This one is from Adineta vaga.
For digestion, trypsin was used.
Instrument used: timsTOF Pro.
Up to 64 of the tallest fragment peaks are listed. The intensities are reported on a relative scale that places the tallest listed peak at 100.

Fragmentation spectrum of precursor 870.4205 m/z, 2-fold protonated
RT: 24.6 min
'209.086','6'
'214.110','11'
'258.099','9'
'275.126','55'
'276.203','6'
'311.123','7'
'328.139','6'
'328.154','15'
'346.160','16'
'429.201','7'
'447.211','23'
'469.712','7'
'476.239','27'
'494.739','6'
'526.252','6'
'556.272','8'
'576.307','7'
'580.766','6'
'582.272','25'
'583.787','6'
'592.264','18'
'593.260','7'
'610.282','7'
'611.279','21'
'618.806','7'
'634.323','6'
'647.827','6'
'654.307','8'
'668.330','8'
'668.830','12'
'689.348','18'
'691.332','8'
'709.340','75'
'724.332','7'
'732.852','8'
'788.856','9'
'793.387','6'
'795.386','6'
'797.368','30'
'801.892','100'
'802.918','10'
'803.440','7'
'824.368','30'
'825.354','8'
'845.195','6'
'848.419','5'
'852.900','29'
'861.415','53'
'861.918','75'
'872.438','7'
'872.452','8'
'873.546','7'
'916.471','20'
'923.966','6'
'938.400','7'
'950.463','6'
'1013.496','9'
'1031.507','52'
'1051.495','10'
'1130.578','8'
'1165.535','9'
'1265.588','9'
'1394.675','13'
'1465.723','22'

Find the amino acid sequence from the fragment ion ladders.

The precursor at m/z 870.4205 with charge 2+ has a neutral mass of 1738.826 Da.

y-ion series, C-terminus onward, starting at 19.018 (water plus a proton):
y? 476.239: +457.221 = a gap (residues unknown)
y? 689.348: +213.109 = perhaps G + R, or N + V (order unknown)
y? 916.471: +227.123 = perhaps A + R, or L/I + N, or Q + V (order unknown)
y? 1031.507: +115.036 = perhaps D
y? 1130.578: +99.071 = V
y? 1394.675: +264.097 = perhaps T + Y (order unknown)
y? 1465.723: +71.048 = A
Step from the last y ion to MH+: 274.11 = perhaps H + H

b ladder (N-terminus first), start = proton (1.007):
b2 275.126: +274.119 = perhaps H + H
b3 346.160: +71.034 = A
b4 447.211: +101.051 = T
b5 610.282: +163.071 = Y
b6 709.340: +99.058 = V
b7 824.368: +115.028 = perhaps D
b8 938.400: +114.032 = N
b9 1051.495: +113.095 = L/I
b10 1165.535: +114.040 = N

Given the precursor mass, the b ion at 1165.535 and the y ion at 476.239 break bonds that are 99.07 apart: V

So far the sequence reads <gap 274.119>ATYV<gap 115.028>NLNV<gap 457.221>, with masses in place of the unread parts. Leu and Ile weigh the same, so both are written L.

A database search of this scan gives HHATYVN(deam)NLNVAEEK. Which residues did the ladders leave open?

HH weighs 274.118, for the gap of 274.119.
N(deam) weighs 115.027, for the gap of 115.028.
AEEK weighs 457.217, for the gap of 457.221.
Total: 1738.827 Da calculated, 1738.826 Da from the precursor.

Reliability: very strong, 99%
Explained peaks:
| m/z | ion |
|---|---|
| 476.239 | y4 |
| 689.348 | y6 |
| 916.471 | y8 |
| 1031.507 | y9 |
| 1130.578 | y10 |
| 1394.675 | y12 |
| 1465.723 | y13 |
| 801.892 | y14²⁺ |
| 275.126 | b2 |
| 346.160 | b3 |
| 447.211 | b4 |
| 610.282 | b5 |
| 709.340 | b6 |
| 824.368 | b7 |
| 938.400 | b8 |
| 469.712 | b8²⁺ |
| 1051.495 | b9 |
| 526.252 | b9²⁺ |
| 1165.535 | b10 |
| 668.330 | b12²⁺ |
| 732.852 | b13²⁺ |
| 797.368 | b14²⁺ |
| 1013.496 | y9-H2O |
| 793.387 | y14-NH3²⁺ |
| 328.154 | b3-H2O |
| 429.201 | b4-H2O |
| 592.264 | b5-H2O |
| 691.332 | b6-H2O |
| 724.332 | b13-NH3²⁺ |
| 788.856 | b14-NH3²⁺ |
| 861.415 | precursor-H2O²⁺ |
| 861.918 | precursor-NH3²⁺ |
| 668.830 | b12²⁺ 13C |